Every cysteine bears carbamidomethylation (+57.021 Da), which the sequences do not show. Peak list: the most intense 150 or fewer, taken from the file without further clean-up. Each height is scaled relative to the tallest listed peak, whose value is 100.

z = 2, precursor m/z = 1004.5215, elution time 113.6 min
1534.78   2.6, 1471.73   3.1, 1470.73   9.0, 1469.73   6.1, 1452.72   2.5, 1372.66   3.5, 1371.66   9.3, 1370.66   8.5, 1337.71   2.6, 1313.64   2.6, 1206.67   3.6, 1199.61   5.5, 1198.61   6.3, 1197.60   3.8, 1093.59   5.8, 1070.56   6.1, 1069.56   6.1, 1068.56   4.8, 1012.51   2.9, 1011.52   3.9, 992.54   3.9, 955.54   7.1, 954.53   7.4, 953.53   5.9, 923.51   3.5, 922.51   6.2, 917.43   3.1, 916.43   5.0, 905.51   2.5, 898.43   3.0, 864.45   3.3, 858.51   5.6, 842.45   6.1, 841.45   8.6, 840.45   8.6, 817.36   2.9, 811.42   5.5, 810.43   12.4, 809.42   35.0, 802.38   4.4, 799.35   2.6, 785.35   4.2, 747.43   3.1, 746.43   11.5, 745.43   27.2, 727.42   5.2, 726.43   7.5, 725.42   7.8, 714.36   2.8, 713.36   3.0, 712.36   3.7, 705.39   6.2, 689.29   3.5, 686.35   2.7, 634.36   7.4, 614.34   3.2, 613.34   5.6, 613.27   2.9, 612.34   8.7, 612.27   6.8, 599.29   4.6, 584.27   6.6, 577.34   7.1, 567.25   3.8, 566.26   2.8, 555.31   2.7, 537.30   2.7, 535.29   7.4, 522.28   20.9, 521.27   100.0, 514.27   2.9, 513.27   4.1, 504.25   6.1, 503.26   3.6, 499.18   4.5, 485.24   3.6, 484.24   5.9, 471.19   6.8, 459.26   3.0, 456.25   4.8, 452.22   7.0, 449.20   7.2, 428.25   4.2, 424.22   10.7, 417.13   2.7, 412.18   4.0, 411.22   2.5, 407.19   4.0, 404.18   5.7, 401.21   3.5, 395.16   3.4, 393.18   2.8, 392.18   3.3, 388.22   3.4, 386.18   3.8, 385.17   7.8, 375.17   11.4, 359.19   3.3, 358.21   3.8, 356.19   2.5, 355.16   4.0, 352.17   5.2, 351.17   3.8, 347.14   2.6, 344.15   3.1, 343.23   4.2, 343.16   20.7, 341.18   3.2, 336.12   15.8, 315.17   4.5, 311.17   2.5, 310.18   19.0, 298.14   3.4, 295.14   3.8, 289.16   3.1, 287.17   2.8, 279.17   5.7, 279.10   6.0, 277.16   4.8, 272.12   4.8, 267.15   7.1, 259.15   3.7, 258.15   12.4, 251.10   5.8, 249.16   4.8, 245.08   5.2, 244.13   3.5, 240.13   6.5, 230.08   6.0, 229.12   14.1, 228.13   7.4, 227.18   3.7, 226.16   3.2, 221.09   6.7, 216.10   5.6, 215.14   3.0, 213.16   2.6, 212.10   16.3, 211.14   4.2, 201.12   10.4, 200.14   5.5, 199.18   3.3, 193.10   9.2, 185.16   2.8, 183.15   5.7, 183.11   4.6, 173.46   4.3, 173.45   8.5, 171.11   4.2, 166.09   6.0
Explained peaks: 310.18: y2 +YK, 424.22: y3 +N, 521.27: y4 +P, 634.36: y5 +I, 705.39: y6 +A, 905.51: y8 +SI, 992.54: y9 +S, 1093.59: y10 +T, 1206.67: y11 +L, 1337.71: y12 +M, 229.12: b2 +ID, 343.16: b3 +N, 456.25: b4 +L, 802.38: b7 +SQM, 407.19: y3-NH3, 503.26: y4-H2O, 504.25: y4-NH3, 785.35: b7-NH3, 201.12: a2, 315.17: a3, 428.25: a4, 347.14: internal SQM, 359.19: internal SSIA, 375.17: internal PNY, 522.28: y4 13C
Call: IDNLSQMLTSSIAIPNYK
Conf.: 99%
Molecular formula: C88H146N22O29S
Calculated mass: 2007.0347 Da
Error: -3.1 ppm
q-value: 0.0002
From protein: Molybdate ABC transporter substrate-binding protein (HMPREF0397_0574, D5RBI9)
Species: Fusobacterium nucleatum
Order not fixed by the main ion series: I1-D2, S5-Q6, S11-I12, Y17-K18

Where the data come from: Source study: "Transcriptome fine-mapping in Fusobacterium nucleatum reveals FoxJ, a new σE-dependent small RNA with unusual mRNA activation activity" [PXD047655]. The sample derives from Fusobacterium nucleatum subsp. nucleatum ATCC 23726. Conditions of this sample: strain: ATCC 23726; material: cells; genome: NZ_CP028109.1. The protease here was trypsin. Recorded with HCD fragmentation (instrument: Orbitrap Fusion).